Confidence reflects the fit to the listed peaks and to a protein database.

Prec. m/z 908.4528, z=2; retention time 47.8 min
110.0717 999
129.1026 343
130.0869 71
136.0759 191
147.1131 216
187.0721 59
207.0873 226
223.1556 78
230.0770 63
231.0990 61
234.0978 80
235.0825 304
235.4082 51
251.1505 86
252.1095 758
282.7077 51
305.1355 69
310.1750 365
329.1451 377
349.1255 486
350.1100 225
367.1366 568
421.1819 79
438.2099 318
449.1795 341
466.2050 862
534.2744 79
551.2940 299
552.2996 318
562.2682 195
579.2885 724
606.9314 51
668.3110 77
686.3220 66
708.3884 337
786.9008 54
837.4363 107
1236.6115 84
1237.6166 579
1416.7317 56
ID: HNDVIPTMAQ[Deamidated]GVIEYK - 99%
Molecular formula: C80H126N20O26S
Theoretical neutral mass: 1814.8873 Da
Precursor mass error: +2.1 ppm
Bond coverage: 9 of 15
Observed mass: 1814.891 Da
Order taken from the database: H1-N2, P6-A9, G11-V12, I13-E14
Peaks accounted for: 110.07 [immonium H], 129.10 [y1-H2O+], 130.09 [y1-NH3+], 136.08 [immonium Y], 147.11 [y1+], 187.07 [internal Q[Deamidated]G], 230.08 [internal ND], 234.10 [b2-H2O+], 235.08 [b2-NH3+], 252.11 [b2+], 310.18 [y2+], 329.15 [internal NDV], 349.13 [b3-H2O+], 350.11 [b3-NH3+], 367.14 [b3+], 438.21 [a4+], 449.18 [b4-NH3+], 466.21 [b4+], 551.29 [a5+], 552.30 [y4+], 562.27 [b5-NH3+], 579.29 [b5+], 708.39 [y6+], 837.44 [y7+], 1237.62 [y11+]

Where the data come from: In terms of species, the sample is from Homo sapiens. Protease for the digest: trypsin. Spectra were acquired by HCD fragmentation.